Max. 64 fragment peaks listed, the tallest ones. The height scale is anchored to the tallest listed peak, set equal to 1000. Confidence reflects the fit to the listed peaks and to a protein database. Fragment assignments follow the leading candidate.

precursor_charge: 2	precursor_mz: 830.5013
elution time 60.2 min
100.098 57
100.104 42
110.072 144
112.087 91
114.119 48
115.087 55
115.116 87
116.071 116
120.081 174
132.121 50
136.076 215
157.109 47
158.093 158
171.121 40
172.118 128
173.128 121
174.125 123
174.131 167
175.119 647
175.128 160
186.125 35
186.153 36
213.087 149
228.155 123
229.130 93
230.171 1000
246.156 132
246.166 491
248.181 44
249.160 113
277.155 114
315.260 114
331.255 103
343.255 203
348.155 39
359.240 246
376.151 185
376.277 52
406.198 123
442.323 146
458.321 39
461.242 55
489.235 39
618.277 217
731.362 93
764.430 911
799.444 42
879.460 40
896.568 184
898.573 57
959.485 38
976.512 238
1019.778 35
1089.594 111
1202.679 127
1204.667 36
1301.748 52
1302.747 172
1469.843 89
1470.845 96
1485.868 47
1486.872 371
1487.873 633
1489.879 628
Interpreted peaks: none
Interpretation: no peptide assigned
Measured neutral mass: 1658.988 Da

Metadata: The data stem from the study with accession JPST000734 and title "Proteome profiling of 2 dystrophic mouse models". The sample analysed here came from Mus musculus. Sample details: strain: C57BL/6 background; material: tibialis anterior muscle; health: mixed: healthy and Duchenne muscular dystrophy models; time: 16 weeks of age; multiplexed genotypes: wild type, mdx, mdx52 (3 mice each); fraction: IEF fraction 39. Proteins were proteolysed with trypsin. Data were collected with HCD fragmentation on Q Exactive.